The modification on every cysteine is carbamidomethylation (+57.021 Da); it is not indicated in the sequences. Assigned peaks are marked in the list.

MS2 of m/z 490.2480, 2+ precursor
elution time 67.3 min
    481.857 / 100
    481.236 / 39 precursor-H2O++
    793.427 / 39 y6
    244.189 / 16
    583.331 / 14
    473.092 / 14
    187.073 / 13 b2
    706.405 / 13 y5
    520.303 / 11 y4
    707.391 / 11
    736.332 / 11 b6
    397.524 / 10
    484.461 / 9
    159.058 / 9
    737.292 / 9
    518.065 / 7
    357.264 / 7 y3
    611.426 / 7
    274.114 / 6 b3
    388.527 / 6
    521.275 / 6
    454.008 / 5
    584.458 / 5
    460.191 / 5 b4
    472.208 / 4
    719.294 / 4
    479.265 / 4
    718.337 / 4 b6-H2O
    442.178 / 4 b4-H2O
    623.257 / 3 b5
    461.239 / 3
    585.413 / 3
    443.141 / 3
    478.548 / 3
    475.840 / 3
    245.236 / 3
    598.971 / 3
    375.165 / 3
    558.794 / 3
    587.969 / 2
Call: DASWYLPK (confidence 99%)
Modified residues: none
Precursor error: +0.4 ppm
Explained intensity: 37%
Taxon: Homo sapiens
Measured neutral mass: 978.481 Da
Order taken from the database: D1-A2, P7-K8

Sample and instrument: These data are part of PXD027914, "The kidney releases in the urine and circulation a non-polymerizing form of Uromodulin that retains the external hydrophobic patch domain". Sampled organism(s): Homo sapiens. The sample: method: Orbitrap Fusion Lumos, trypsin digest, CID. Enzyme used for proteolysis: trypsin. Ion dissociation was performed by CID.